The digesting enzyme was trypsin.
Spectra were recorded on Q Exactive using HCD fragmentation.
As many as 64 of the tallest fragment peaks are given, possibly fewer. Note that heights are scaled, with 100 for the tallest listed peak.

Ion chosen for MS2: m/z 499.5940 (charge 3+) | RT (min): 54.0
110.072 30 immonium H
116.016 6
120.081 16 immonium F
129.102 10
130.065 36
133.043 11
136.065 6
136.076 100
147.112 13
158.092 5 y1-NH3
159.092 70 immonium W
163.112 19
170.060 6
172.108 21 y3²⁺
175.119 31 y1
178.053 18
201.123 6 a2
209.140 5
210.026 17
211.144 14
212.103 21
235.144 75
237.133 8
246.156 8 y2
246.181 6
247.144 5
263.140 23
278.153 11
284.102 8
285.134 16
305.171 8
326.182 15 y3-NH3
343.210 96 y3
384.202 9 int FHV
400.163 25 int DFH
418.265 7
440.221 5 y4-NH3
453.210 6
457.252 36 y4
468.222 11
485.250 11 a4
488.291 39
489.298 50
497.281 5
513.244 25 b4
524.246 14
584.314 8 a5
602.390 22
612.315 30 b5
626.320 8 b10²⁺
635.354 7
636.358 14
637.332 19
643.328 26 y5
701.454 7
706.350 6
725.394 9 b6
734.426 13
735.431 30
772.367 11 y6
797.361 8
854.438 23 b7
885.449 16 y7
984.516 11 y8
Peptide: LDFHVLEWNPAR - secure
Elemental formula: C70H101N19O18
Monoisotopic mass: 1495.7572 Da
Precursor mass error: +2.0 ppm
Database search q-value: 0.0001
Neutral mass: 1495.760 Da
Order not shown by the fragments: L1-H4
Probably mixed in: SLHDALC[Carbamidomethyl]VLAATVK (3+), giving y1 147.112, y2 246.181, y4 418.265, b4 453.210, b5 524.246, y6 602.390, b6 637.332, y7 701.454, b7 797.361